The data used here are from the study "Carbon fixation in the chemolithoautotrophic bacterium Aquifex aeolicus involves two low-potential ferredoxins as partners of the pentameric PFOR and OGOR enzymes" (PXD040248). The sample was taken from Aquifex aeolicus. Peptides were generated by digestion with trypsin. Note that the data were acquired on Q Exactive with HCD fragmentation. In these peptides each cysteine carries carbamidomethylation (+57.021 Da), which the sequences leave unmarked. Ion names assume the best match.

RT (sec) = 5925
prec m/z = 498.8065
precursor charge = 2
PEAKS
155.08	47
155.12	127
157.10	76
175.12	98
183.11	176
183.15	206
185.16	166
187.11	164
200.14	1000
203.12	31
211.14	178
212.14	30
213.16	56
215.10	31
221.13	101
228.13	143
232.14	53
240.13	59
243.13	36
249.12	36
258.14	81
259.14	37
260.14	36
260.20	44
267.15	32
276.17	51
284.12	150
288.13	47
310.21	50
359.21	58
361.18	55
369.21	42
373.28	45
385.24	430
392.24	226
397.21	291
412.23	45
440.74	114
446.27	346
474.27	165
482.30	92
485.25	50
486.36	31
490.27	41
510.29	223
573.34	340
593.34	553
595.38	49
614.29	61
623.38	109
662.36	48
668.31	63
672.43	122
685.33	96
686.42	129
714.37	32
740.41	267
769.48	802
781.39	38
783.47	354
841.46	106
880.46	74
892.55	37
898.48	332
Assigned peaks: a2+ = 200.14, y7+ = 769.48, y7++ = 385.24, int LPGE = 397.21, int PGELI = 510.29, int PGE = 284.12, b2+ = 228.13, y6+ = 672.43, int PGELIL = 623.38, y3+ = 373.28, y2+ = 260.20, y4+ = 486.36
Proposed sequence: NLPGELILK
Confidence in the match: 99%
Mods: none | Chemical formula: C46H81N11O13 | Monoisotopic mass: 995.6015 Da | Bond coverage: 5 of 8 | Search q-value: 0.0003 | Source protein: Transcriptional regulator (TetR/AcrR family) (acrR2, O67927) | Protein's organism: Aquifex aeolicus | Residues the ladder does not order: N1-L2, G4-E5, L8-K9